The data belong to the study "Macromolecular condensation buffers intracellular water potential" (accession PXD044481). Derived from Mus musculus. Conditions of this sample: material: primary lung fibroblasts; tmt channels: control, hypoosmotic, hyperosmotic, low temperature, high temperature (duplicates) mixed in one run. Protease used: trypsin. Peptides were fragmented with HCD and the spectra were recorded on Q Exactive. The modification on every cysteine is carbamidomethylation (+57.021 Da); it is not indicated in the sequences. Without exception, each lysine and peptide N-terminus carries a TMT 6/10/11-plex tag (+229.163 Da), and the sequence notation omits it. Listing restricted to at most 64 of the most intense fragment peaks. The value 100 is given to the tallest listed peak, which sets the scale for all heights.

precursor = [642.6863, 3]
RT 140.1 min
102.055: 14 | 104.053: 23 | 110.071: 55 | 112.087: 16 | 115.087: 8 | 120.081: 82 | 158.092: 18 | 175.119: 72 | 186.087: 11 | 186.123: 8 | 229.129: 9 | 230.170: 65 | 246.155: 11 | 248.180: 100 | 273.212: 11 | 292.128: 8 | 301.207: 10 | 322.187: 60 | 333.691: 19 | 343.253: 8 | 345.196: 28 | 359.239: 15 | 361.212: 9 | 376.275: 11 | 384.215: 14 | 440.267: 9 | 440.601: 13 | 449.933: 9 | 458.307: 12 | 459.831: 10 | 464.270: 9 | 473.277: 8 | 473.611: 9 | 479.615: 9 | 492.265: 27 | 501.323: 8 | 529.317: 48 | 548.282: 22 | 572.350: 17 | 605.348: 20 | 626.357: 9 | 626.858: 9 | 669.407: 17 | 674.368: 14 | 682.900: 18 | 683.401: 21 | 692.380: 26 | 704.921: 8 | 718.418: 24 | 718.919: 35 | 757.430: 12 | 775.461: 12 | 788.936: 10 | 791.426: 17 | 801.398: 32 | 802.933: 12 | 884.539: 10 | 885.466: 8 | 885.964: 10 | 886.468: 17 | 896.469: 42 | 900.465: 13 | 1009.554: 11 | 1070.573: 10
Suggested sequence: DFISFGLVGGRPEFR (0.99)
Calculated mass: 1925.0362 Da
Matched intensity: 47%
Bonds covered: 9 of 14
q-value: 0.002
Protein's organism: Mus musculus
Specificity: one end was not made by the enzyme
Matched peaks:
102.055: 14 [immonium E] | 104.053: 23 [none] | 110.071: 55 [none] | 112.087: 16 [immonium R-NH3] | 115.087: 8 [none] | 120.081: 82 [immonium F] | 158.092: 18 [y1-NH3] | 175.119: 72 [y1] | 186.087: 11 [none] | 186.123: 8 [none] | 229.129: 9 [none] | 230.170: 65 [tag ion] | 246.155: 11 [none] | 248.180: 100 [none] | 273.212: 11 [none] | 292.128: 8 [SFG internal] | 301.207: 10 [none] | 322.187: 60 [y2] | 333.691: 19 [none] | 343.253: 8 [none] | 345.196: 28 [b1] | 359.239: 15 [none] | 361.212: 9 [none] | 376.275: 11 [none] | 384.215: 14 [none] | 440.267: 9 [none] | 440.601: 13 [none] | 449.933: 9 [none] | 458.307: 12 [none] | 459.831: 10 [none] | 464.270: 9 [a2] | 473.277: 8 [none] | 473.611: 9 [none] | 479.615: 9 [none] | 492.265: 27 [b2] | 501.323: 8 [none] | 529.317: 48 [none] | 548.282: 22 [y4] | 572.350: 17 [none] | 605.348: 20 [b3] | 626.357: 9 [none] | 626.858: 9 [none] | 669.407: 17 [none] | 674.368: 14 [b4-H2O] | 682.900: 18 [none] | 683.401: 21 [none] | 692.380: 26 [b4] | 704.921: 8 [none] | 718.418: 24 [none] | 718.919: 35 [none] | 757.430: 12 [none] | 775.461: 12 [none] | 788.936: 10 [none] | 791.426: 17 [y14^2] | 801.398: 32 [y7-NH3] | 802.933: 12 [b13^2] | 884.539: 10 [none] | 885.466: 8 [none] | 885.964: 10 [none] | 886.468: 17 [none] | 896.469: 42 [b6] | 900.465: 13 [y8-NH3] | 1009.554: 11 [b7] | 1070.573: 10 [y10-NH3]